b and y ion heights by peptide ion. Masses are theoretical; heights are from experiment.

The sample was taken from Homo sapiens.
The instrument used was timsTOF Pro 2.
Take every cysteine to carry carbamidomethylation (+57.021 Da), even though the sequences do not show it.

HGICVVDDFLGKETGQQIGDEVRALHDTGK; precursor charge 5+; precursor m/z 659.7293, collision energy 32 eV
204.13 43 y2
234.60 65 b4++
284.14 39 b5++
305.18 52 y3
333.67 65 b6++
420.21 100 y4
468.20 44 b4
498.78 23 y9++
522.23 58 b9++
557.27 43 y5
563.30 63 y10++
567.27 90 b5
578.78 48 b10++
649.33 82 y12++
666.34 46 b6
670.35 49 y6
705.87 62 y13++
735.86 51 b13++
741.39 40 y7
769.90 80 y14++
781.37 21 b7
786.38 28 b14++
814.89 54 b15++
833.93 43 y15++
862.44 28 y16++
878.92 44 b16++
896.39 59 b8
942.95 54 b17++
977.48 37 y18++
1041.53 58 y19++
1043.46 51 b9
1070.04 22 y20++
1126.59 28 y21++
1156.55 32 b10
1213.57 31 b11
1297.65 24 y12

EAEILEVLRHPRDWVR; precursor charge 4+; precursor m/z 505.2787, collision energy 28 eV
414.73 82 y6++
460.27 52 y3
483.26 72 y7++
575.29 70 y4
731.90 57 y11++
788.45 100 y12++
828.45 62 y6

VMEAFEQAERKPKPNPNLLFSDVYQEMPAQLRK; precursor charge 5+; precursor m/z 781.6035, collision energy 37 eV
303.21 37 y2
356.73 48 y6++
360.16 27 b3
416.30 45 y3
431.20 30 b4
544.36 31 y4
615.39 17 y5
632.33 36 y10++
707.31 44 b6
712.45 100 y6
739.38 51 y12++
782.89 34 y13++
835.37 15 b7
843.49 43 y7
856.43 19 y14++
926.97 38 b16++
969.51 42 y16++
972.53 28 y8
1026.53 33 y17++
1040.54 24 b18++
1097.08 33 b19++
1100.59 20 y9
1132.08 25 y19++
1180.61 26 y20++
1244.65 17 y21++
1263.65 19 y10
1321.18 17 b23++
1466.74 26 b25++

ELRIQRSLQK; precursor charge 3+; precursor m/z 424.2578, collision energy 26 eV
275.17 21 y2
398.74 50 b6++
399.24 53 b3
436.77 52 y7++
442.26 79 b7++
498.80 100 b8++
512.32 14 b4
514.82 48 y8++
562.83 54 b9++
571.36 29 y9++
640.38 21 b5
759.45 22 y6
883.51 9 b7

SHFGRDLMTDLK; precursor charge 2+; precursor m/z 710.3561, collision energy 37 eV
225.10 57 b2
260.20 100 y2
372.17 51 b3
476.27 41 y4
585.29 53 b5
700.32 54 b6
720.40 24 y6
835.42 18 y7
944.44 37 b8
1045.49 45 b9
1048.55 41 y9
1160.52 84 b10
1195.61 50 y10
1273.60 29 b11

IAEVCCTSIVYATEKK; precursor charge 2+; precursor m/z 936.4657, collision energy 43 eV
413.24 81 b4
505.30 90 y4
573.27 85 b5
739.40 53 y6
951.55 59 y8
1038.58 28 y9
1139.63 11 y10
1459.69 100 y12

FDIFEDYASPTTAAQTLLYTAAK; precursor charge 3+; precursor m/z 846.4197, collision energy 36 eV
263.10 82 b2
390.24 33 y7++
553.30 82 y5
666.38 21 y6
725.40 100 y14++
767.32 63 b6
768.92 91 y15++
779.47 66 y7
880.51 58 y8
930.39 44 b7
1001.43 27 b8
1008.57 49 y9
1079.61 7 y10
1088.46 58 b9
1150.65 31 y11
1251.69 45 y12
1529.68 45 b14

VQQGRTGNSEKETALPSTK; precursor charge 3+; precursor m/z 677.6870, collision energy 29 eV
335.19 100 y3
529.25 40 b10++
545.33 94 y5
657.82 93 b12++
681.35 27 y13++
717.41 45 y7
846.46 52 y8
902.46 64 y17++
928.46 36 b9
1057.50 37 b10

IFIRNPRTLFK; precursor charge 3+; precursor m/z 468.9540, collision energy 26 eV
294.18 39 y2
438.26 66 y7++
508.31 40 y4
530.34 27 b4
556.34 95 b9++
572.85 100 y9++
629.87 52 b10++
644.39 23 b5
646.39 68 y10++
761.47 68 y6
875.51 35 y7

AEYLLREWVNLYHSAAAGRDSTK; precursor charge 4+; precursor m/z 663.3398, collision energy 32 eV
364.15 15 b3
403.21 23 y8++
482.25 18 y10++
550.78 20 y11++
580.81 21 b9++
632.31 31 y12++
637.83 18 b10++
663.34 100 y6
688.85 19 y13++
694.37 13 b11++
734.38 13 y7
745.87 17 y14++
746.42 2 b6
795.41 18 y15++
805.42 11 y8
875.46 22 b7
876.45 16 y9
887.95 23 b14++
958.99 18 b16++
963.49 2 y10
1061.54 19 b8
1100.54 10 y11
1263.61 16 y12
1274.65 12 b10